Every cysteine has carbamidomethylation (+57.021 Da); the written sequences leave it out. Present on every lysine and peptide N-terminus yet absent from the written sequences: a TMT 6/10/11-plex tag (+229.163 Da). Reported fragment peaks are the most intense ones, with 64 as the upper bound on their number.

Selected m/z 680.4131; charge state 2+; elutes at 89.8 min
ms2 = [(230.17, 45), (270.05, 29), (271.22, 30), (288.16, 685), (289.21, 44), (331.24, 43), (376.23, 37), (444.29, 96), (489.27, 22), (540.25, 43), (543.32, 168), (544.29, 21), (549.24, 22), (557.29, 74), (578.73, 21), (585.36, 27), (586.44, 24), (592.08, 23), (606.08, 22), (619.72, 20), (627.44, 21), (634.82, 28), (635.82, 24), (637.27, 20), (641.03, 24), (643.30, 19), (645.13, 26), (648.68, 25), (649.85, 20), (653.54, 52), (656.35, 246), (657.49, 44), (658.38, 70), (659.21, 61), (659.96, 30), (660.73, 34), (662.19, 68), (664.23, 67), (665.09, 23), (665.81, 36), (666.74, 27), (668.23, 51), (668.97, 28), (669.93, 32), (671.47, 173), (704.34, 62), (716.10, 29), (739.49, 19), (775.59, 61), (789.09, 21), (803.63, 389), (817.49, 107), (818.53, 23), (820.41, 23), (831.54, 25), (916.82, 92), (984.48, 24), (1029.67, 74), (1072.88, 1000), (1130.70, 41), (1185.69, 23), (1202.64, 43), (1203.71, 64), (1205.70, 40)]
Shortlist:
* TLVLFPGDLR, 99%
Mods: only the fixed ones | Theoretical neutral mass: 1358.8125 Da | Mass error: -0.6 ppm | Share of listed intensity explained: 69% | Bonds covered: 7 of 9 | Protein match: Matrix metalloproteinase-9 (MMP9, P14780) | Residues: 27-36 | Precursor neutral mass: 1358.812 Da | Termini: one end was not made by the enzyme | Order not fixed by the main ion series: P6-D8
Assigned peaks: y2 at 288.16 | y5 at 557.29 | y6 at 704.34 | y7 at 817.49 | y8 at 916.82 | y9 at 1029.67 | b1 at 331.24 | b2 at 444.29 | b3 at 543.32 | b4 at 656.35 | b5 at 803.63 | b8 at 1072.88 | b9 at 1185.69 | y2-NH3 at 271.22 | y5-NH3 at 540.25 | prec-H2O²⁺ at 671.47 | b3 M+1 at 544.29 | b4 M+1 at 657.49 | y7 M+1 at 818.53

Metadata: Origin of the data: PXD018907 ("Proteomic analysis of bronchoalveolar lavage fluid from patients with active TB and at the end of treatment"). Material from Homo sapiens was analysed. Conditions of this sample: material: bronchoalveolar lavage fluid supernatant; mixed groups: active TB pretreatment and end of treatment in one TMT set; extract: albumin and IgG depleted, C18 StageTip fractionated peptides; fraction: fraction 8. Protease for the digest: trypsin. Instrument = Orbitrap Fusion Lumos; fragmentation = CID. Fragment masses are of low resolution, good to about 0.5 m/z.